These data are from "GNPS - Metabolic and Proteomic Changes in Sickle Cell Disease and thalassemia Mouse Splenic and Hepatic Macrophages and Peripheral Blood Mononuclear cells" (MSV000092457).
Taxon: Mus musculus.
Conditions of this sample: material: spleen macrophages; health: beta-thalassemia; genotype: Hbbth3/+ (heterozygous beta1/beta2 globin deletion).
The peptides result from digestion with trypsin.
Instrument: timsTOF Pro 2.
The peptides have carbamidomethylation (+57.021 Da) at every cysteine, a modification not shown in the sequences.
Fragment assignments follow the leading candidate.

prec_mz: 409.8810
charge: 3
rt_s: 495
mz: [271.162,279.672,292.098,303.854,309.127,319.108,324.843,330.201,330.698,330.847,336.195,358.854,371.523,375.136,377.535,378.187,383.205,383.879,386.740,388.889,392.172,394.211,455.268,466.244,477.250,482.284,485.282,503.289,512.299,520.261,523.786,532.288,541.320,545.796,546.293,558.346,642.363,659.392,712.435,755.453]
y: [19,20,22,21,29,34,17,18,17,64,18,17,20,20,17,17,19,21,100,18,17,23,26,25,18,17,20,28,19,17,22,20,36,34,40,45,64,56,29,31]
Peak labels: 271.162 -> y4-NH3^2, 279.672 -> y4^2, 309.127 -> int(GNH), 319.108 -> b3, 330.201 -> y5^2, 386.740 -> y6^2, 455.268 -> y7^2, 485.282 -> int(TNLR), 503.289 -> y8-H2O^2, 512.299 -> y8^2, 532.288 -> y9-NH3^2, 541.320 -> y4-NH3, 558.346 -> y4, 642.363 -> y5-NH3, 659.392 -> y5, 755.453 -> y6-NH3
Candidates: {"M[Oxidation]GNHLTNLRR": "99%"}
Mods: oxidation on M1
Molecular formula: C49H86N20O15S
Mass error: -7.4 ppm
Share of listed intensity explained: 51%
Neutral mass: 1226.621 Da
Order taken from the database: M1-G2, N7-R10